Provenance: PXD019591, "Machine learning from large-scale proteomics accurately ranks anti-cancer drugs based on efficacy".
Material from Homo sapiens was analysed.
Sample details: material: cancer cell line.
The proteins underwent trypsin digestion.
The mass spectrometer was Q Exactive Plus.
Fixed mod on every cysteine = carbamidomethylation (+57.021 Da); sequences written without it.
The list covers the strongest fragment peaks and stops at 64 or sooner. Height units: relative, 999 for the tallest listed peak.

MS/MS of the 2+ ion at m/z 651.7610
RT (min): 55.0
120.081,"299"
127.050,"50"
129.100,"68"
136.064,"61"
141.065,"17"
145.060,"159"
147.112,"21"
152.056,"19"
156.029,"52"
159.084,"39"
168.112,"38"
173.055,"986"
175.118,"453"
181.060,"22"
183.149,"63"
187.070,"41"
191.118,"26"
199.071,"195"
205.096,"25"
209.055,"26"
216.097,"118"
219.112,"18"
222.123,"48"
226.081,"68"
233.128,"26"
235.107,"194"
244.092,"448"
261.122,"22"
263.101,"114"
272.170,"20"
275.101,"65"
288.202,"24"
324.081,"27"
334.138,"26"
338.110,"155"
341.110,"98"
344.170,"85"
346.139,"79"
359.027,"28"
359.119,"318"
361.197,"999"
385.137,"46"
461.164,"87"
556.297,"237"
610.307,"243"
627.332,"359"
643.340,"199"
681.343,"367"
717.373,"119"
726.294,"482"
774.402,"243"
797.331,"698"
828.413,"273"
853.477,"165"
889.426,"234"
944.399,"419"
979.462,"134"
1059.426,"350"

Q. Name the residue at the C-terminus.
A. Arginine (R)

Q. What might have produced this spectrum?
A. ENDFFNS[Phospho]PPR
Conf.: 98%

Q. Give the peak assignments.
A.
mz,ion
120.081,immonium F
175.118,y1
216.097,a2
226.081,b2-H2O
244.092,b2
272.170,y2
341.110,b3-H2O
359.119,b3
797.331,y6
944.399,y7
1059.426,y8